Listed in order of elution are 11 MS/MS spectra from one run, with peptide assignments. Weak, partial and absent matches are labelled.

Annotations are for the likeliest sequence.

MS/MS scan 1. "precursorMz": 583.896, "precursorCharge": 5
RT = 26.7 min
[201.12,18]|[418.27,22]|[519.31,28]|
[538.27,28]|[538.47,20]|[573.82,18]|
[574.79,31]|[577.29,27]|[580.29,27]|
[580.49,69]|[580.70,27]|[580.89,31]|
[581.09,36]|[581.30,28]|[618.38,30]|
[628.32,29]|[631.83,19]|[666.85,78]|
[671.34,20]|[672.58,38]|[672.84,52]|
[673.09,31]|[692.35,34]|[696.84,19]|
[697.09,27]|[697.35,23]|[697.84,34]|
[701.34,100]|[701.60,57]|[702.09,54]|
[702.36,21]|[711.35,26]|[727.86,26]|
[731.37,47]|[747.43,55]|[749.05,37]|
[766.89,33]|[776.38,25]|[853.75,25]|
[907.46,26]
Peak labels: no ion series assigned
Possible identities: no peptide assigned

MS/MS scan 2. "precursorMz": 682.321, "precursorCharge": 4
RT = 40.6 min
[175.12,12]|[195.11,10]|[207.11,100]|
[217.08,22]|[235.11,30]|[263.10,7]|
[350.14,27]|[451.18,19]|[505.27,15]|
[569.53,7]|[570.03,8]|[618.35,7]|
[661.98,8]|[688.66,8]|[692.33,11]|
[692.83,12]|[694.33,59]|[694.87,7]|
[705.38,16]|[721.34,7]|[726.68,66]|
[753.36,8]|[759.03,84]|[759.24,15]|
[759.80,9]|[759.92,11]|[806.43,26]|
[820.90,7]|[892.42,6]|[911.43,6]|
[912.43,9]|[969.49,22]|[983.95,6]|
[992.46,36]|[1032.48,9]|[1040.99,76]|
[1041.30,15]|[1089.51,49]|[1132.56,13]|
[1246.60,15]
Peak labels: no ion series assigned
Possible identities: no confident match
A peptide near this m/z would explain some peaks: SFDTPPPPMDEKHNYYTSISKDR [z=4] - 175.12 is y1, 235.11 is b2, 350.14 is b3, 451.18 is b4, 505.27 is y4, 705.38 is y6, 806.43 is y7, 1132.56 is y9, 1246.60 is y10

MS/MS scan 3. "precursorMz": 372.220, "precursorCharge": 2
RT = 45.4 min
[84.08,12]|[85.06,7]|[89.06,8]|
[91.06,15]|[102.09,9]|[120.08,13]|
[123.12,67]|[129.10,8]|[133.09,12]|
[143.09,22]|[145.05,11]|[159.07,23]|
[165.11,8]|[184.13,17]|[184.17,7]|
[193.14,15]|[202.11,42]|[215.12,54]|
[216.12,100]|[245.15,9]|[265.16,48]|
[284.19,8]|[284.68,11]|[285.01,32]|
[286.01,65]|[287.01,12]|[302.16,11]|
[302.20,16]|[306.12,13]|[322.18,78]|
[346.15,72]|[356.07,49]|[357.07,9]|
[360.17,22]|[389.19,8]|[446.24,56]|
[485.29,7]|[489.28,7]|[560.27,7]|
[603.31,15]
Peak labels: no ion series assigned
Possible identities: unknown

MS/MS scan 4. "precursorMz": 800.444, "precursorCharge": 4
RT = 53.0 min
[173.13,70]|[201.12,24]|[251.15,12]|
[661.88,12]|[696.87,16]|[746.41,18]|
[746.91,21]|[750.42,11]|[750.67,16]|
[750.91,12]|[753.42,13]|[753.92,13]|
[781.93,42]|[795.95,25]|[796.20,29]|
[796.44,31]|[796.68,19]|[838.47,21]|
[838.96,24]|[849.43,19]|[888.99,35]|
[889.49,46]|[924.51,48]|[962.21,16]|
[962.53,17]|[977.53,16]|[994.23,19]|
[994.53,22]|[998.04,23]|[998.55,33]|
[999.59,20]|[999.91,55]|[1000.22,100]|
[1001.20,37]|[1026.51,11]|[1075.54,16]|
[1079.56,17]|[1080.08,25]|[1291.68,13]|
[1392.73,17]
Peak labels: no ion series assigned
Possible identities: no confident match

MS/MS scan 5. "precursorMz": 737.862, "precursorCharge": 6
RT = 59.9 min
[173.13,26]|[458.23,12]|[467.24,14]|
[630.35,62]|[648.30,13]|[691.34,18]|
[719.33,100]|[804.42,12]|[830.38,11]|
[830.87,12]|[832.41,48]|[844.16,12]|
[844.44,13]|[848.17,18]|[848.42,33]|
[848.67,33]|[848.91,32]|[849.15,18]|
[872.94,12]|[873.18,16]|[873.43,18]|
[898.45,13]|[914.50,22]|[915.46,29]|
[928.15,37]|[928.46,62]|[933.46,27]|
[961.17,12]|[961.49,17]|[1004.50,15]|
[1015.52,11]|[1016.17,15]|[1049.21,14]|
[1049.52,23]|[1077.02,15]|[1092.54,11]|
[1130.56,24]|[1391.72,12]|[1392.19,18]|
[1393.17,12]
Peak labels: no ion series assigned
Possible identities: none found

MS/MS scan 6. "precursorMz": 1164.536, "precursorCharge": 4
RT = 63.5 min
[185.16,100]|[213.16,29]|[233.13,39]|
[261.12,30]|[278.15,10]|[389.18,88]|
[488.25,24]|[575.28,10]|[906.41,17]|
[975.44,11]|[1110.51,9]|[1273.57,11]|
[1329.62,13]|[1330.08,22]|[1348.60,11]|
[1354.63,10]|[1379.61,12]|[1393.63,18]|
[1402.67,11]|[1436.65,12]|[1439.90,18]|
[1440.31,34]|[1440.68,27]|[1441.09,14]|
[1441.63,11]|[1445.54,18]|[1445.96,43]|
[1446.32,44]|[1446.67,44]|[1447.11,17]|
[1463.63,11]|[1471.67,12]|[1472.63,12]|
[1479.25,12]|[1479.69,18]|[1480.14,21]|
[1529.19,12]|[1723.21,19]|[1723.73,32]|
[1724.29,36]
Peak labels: no ion series assigned
Possible identities: no confident match

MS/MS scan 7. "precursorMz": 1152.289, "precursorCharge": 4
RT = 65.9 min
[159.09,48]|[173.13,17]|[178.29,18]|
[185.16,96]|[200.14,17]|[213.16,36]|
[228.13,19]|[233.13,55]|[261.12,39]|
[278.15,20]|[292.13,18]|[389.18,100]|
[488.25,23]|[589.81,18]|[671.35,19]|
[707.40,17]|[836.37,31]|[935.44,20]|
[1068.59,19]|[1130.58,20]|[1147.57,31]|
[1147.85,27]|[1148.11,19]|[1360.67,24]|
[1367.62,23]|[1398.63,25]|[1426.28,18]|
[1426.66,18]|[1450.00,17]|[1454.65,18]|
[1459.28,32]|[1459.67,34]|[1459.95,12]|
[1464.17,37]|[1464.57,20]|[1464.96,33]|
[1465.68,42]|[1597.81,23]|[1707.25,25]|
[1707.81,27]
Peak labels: no ion series assigned
Possible identities: unknown

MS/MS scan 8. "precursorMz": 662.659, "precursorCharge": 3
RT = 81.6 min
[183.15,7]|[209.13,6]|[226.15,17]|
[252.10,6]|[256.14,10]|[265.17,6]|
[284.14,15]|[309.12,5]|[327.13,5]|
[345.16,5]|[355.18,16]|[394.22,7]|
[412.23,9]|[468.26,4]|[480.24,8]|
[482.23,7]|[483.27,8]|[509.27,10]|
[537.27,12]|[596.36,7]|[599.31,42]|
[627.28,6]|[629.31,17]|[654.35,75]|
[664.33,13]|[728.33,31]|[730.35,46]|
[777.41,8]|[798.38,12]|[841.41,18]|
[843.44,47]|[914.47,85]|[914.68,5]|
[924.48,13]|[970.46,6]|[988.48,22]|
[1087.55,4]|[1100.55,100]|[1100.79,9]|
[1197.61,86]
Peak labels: no ion series assigned
Possible identities: unidentified

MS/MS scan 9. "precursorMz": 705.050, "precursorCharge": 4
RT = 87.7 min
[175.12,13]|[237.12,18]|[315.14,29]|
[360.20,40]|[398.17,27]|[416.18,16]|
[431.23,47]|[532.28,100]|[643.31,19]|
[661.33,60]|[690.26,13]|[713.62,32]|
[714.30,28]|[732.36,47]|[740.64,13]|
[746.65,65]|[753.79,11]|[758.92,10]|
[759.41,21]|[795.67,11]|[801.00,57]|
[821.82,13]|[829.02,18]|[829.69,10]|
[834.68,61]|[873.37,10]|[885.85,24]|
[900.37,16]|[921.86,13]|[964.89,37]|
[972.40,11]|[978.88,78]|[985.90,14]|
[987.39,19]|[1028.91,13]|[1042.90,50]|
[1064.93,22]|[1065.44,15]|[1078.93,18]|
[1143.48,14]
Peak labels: no ion series assigned
Possible identities: no peptide assigned

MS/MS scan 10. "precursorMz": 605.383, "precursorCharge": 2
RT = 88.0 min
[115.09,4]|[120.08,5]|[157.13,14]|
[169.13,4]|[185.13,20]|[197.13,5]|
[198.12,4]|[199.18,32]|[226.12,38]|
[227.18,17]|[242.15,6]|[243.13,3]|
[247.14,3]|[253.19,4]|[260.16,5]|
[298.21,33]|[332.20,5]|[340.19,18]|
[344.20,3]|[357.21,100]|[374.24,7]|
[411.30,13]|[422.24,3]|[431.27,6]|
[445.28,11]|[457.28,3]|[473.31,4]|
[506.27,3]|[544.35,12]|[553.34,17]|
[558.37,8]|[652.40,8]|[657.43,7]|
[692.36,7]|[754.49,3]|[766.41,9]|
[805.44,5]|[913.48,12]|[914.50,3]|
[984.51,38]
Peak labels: no ion series assigned
Possible identities: no reliable match

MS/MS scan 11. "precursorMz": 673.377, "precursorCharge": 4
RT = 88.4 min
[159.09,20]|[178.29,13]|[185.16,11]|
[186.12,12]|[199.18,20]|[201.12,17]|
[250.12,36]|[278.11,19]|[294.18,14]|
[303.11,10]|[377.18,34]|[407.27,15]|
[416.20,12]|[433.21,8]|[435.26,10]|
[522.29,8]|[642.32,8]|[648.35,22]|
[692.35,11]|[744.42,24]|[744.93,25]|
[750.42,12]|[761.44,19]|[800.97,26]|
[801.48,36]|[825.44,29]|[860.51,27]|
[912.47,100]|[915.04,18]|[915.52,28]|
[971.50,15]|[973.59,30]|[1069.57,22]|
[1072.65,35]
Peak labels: no ion series assigned
Possible identities: unassigned

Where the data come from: organism=Mus musculus. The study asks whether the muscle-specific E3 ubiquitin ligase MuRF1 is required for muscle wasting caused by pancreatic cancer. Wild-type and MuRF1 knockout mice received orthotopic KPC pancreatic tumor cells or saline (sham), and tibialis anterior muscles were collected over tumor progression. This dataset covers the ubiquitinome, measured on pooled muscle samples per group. Conditions of this sample: material: tibialis anterior muscle (pooled); extract: diGly (K-ε-GG) ubiquitin remnant peptide enrichment. The peptides come from proteins digested with trypsin. Acquisition details: instrument Orbitrap Fusion Lumos, fragmentation HCD.